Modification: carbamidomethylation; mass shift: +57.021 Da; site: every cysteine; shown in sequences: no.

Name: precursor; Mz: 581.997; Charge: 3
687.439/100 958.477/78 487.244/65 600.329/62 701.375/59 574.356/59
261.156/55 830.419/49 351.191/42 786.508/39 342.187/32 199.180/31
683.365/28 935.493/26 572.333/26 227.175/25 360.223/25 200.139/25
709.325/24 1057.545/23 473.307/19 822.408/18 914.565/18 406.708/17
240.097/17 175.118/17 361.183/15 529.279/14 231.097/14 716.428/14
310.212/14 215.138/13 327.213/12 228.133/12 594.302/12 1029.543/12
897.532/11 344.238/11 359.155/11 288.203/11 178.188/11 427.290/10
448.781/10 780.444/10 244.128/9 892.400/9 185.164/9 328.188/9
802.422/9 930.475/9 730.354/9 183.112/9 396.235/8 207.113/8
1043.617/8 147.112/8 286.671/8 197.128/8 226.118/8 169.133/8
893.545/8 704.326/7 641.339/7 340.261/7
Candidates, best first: none found
Measured neutral mass: 1742.969 Da

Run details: The sample analysed here came from Homo sapiens. Sample conditions: material: retinal pigment epithelium, organelle-enriched fraction; clinical group: no AMD (Minnesota Grading System stage 1). The proteins underwent trypsin digestion. Note that the instrument was Orbitrap Fusion Lumos.